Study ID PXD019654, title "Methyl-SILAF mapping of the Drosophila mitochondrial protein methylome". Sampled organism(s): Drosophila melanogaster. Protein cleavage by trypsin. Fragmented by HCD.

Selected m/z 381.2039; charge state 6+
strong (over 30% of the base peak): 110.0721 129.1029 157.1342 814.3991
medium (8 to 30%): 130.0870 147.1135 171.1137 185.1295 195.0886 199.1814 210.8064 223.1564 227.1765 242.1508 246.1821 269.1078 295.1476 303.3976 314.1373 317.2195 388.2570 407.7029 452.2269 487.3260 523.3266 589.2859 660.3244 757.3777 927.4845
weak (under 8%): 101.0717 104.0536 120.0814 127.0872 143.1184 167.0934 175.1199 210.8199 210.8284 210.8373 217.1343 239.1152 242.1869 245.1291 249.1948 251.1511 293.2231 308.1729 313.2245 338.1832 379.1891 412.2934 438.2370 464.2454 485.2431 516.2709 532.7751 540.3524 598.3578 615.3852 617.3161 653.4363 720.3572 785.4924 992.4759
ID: LLALGHHTPFMHIGPAHNYR (confidence 0.99)
Formula: C105H156N32O24S
Precursor error: +4.7 ppm
Stretches of unproven order: A3-T8, P9-M11
Ion assignments: 110.0721 immonium H, 814.3991 y7, 157.1342 LA-CO internal, 452.2269 y3, 195.0886 GH internal, 199.1814 a2, 589.2859 y4, 407.7029 y7++, 757.3777 y6, 171.1137 LG internal, 927.4845 y8, 660.3244 y5, 242.1508 ALG internal, 295.1476 y4++, 269.1078 MH internal, 223.1564 HI-CO internal, 227.1765 b2, 185.1295 LA internal, 175.1199 y1, 532.7751 y9++, 167.0934 GH-CO internal, 338.1832 y2, 239.1152 HT internal, 308.1729 LGH internal, 251.1511 HI internal, 217.1343 PF-CO internal, 379.1891 y6++, 143.1184 LG-CO internal, 245.1291 PF internal, 464.2454 y8++, 104.0536 immonium M, 720.3572 y12++, 120.0814 immonium F
Likely also present: LKIGLQVAAVK (3+, m/z 380.59): 147.1135 y1, 242.1869 b2, 246.1821 y2, 317.2195 y3, 388.2570 y4, 412.2934 b4, 487.3260 y5, 615.3852 y6, 653.4363 b6, 785.4924 y8